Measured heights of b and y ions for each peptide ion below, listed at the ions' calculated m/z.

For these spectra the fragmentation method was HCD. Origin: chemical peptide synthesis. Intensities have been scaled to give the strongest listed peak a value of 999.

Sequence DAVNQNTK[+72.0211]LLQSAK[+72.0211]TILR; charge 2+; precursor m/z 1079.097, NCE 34
175.119 520 y_1
187.071 297 b_2
286.140 334 b_3
288.203 251 y_2
400.183 102 b_4
401.287 137 y_3
502.335 208 y_4
528.241 105 b_5
585.312 51 b_10++
702.451 185 y_5
728.376 122 b_13++
773.488 295 y_6
860.520 754 y_7
988.579 839 y_8
1056.532 125 b_9
1101.663 999 y_9
1214.747 853 y_10
1414.863 414 y_11
1515.911 402 y_12
1629.953 318 y_13
1758.012 97 y_14

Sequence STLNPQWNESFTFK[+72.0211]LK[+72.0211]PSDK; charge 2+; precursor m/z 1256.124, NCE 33
147.113 35 y_1
189.087 53 b_2
262.140 107 y_2
302.171 22 b_3
349.172 95 y_3
416.214 73 b_4
446.225 999 y_4
513.267 30 b_5
646.341 362 y_5
759.425 142 y_6
827.405 20 b_7
959.541 110 y_7
1048.520 48 y_16++
1106.609 56 y_8
1207.657 89 y_9
1354.725 69 y_10
1441.757 93 y_11
1570.800 50 y_12
1684.843 105 y_13
1870.922 51 y_14

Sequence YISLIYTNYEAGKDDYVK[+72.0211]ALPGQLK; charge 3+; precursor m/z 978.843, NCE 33
147.113 152 y_1
260.197 94 y_2
277.155 370 b_2
364.187 295 b_3
445.277 92 y_4
477.271 103 b_4
542.330 999 y_5
655.414 273 y_6
726.451 193 y_7
902.478 121 y_16++
926.567 204 y_8
1025.635 69 y_9
1173.087 104 y_20++
1329.687 78 y_23++

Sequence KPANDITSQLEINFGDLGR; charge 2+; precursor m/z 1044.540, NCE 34
175.119 312 y_1
226.155 227 b_2
232.140 147 y_2
297.192 170 b_3
345.224 999 y_3
411.235 42 b_4
460.251 68 y_4
517.273 209 y_5
526.262 313 b_5
639.346 182 b_6
664.341 179 y_6
740.394 101 b_7
778.384 391 y_7
827.426 64 b_8
891.468 408 y_8
955.484 72 b_9
980.492 70 y_18++
1020.511 373 y_9
1068.568 83 b_10
1133.595 461 y_10
1197.611 124 b_11
1261.654 166 y_11
1310.695 54 b_12
1348.686 583 y_12
1449.733 879 y_13
1562.817 292 y_14
1677.844 130 y_15
1743.855 65 b_16
1791.887 251 y_16
1862.924 157 y_17
1959.977 82 y_18

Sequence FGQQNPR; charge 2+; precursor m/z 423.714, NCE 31
175.119 121 y_1
205.097 297 b_2
257.640 11 y_4++
272.172 436 y_2
321.670 69 y_5++
333.156 160 b_3
350.180 61 y_6++
386.215 299 y_3
461.214 14 b_4
514.273 584 y_4
575.257 30 b_5
642.332 416 y_5
699.353 999 y_6

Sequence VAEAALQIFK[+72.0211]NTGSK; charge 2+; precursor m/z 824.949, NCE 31
147.113 203 y_1
171.113 577 b_2
234.145 62 y_2
291.166 100 y_3
300.155 849 b_3
371.193 704 b_4
392.214 227 y_4
442.230 501 b_5
506.257 390 y_5
555.314 164 b_6
629.346 33 b_11++
675.375 15 y_12++
683.372 66 b_7
706.373 274 y_6
708.380 13 b_13++
796.456 14 b_8
853.441 999 y_7
966.525 685 y_8
1094.584 442 y_9
1207.668 571 y_10
1278.705 292 y_11
1349.742 76 y_12
1478.785 64 y_13
1549.822 8 y_14

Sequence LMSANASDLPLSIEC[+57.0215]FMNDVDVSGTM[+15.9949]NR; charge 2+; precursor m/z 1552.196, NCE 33
175.119 811 y_1
245.132 177 b_2
289.162 252 y_2
588.281 435 b_6
594.266 342 y_5
681.298 872 y_6
780.367 999 y_7
790.340 401 b_8
895.394 627 y_8
903.424 310 b_9
994.462 371 y_9
1223.532 283 y_11
1354.573 273 y_12

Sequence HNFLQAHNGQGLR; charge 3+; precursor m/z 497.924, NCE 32
175.119 999 y_1
252.109 581 b_2
288.203 165 y_2
345.224 46 y_3
391.207 158 y_7++
399.178 18 b_3
473.283 35 y_4
481.733 180 b_8++
512.262 220 b_4
530.305 414 y_5
547.297 126 y_10++
620.831 172 y_11++
640.320 257 b_5
644.347 348 y_6
677.852 110 y_12++
711.357 365 b_6
781.406 254 y_7
852.443 290 y_8
980.502 65 y_9
1093.586 39 y_10

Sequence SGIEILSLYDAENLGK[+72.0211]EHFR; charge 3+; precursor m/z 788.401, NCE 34
145.061 59 b_2
175.119 747 y_1
258.145 548 b_3
322.187 185 y_2
387.187 631 b_4
459.246 265 y_3
500.271 253 b_5
536.780 68 y_8++
588.289 354 y_4
601.302 54 y_9++
613.356 80 b_6
636.820 100 y_10++
775.865 226 y_12++
832.407 93 y_13++
845.426 999 y_6
875.923 309 y_14++
932.465 112 y_15++
958.510 388 y_7
1072.553 470 y_8
1201.596 336 y_9
1272.633 374 y_10
1387.660 492 y_11
1550.723 290 y_12
1750.839 79 y_14